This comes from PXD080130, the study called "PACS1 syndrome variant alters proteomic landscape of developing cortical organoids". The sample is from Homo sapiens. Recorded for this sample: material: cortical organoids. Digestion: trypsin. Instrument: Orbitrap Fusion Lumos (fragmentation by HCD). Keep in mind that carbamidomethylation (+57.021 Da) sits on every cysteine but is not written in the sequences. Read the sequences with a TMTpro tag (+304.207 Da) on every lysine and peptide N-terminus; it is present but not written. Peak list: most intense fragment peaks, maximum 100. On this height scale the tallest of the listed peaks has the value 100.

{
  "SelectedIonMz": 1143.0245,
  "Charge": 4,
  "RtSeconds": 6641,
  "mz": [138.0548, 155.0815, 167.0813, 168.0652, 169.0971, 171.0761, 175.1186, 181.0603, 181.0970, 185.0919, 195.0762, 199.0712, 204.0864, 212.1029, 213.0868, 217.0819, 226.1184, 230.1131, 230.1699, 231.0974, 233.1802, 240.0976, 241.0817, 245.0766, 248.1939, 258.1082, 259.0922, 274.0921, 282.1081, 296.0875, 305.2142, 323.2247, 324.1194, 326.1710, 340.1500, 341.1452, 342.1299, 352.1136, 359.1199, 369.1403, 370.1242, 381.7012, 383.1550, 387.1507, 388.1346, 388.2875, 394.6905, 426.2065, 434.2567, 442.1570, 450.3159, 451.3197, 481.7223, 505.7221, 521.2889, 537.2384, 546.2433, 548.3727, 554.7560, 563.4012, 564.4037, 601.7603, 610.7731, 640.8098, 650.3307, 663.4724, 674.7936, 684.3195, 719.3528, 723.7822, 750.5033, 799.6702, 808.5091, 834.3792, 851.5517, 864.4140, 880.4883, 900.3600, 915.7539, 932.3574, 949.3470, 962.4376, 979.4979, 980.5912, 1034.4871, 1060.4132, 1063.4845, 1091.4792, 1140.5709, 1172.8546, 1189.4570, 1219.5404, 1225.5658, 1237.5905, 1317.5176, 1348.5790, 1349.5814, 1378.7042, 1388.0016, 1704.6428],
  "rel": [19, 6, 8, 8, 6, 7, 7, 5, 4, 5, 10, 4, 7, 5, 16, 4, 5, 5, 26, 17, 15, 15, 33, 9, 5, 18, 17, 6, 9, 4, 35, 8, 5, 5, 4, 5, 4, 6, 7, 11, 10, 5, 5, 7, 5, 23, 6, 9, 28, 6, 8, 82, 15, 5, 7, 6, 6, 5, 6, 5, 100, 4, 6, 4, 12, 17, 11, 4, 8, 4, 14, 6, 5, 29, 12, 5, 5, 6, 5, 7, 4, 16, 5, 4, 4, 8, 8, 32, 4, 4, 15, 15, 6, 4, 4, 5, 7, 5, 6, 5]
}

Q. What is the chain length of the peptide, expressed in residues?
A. It contains 31 residues.

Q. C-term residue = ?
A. That is lysine (K).

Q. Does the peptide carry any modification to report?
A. Yes; phosphorylation on S4.

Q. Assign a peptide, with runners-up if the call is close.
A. ESES(+79.97)DQEQEEEIDMTSEKNDETESTETSVLK
Posterior probability: 98%
Next best: none close

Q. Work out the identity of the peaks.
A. 305.21 [cleaved tag]; 359.12 [internal NDE]; 369.14 [internal EQE-H2O]; 370.12 [internal EEE-H2O]; 387.15 [internal EQE]; 388.13 [internal EEE]; 434.26 [b1]; 451.32 [y1]; 521.29 [b2]; 564.40 [y2]; 650.33 [b3]; 663.47 [y3]; 719.35 [b4-H3PO4]; 750.50 [y4]; 834.38 [b5-H3PO4]; 851.55 [y5]; 932.36 [b5]; 962.44 [b6-H3PO4]; 980.59 [y6]; 1060.41 [b6]; 1091.48 [b7-H3PO4]; 1189.46 [b7]; 1219.54 [b8-H3PO4]; 1317.52 [b8]; 1348.58 [b9-H3PO4]; 1349.58 [b9-H3PO4+i]; 1704.64 [b11]

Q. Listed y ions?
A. y1, y2, y3, y4, y5 and y6.

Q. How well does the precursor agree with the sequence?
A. theoretical_mz=1143.0280; error=-3.1 ppm.

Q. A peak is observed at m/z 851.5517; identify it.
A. It is y5 at m/z 851.5517: the last 5 residues (TSVLK), charge 1+.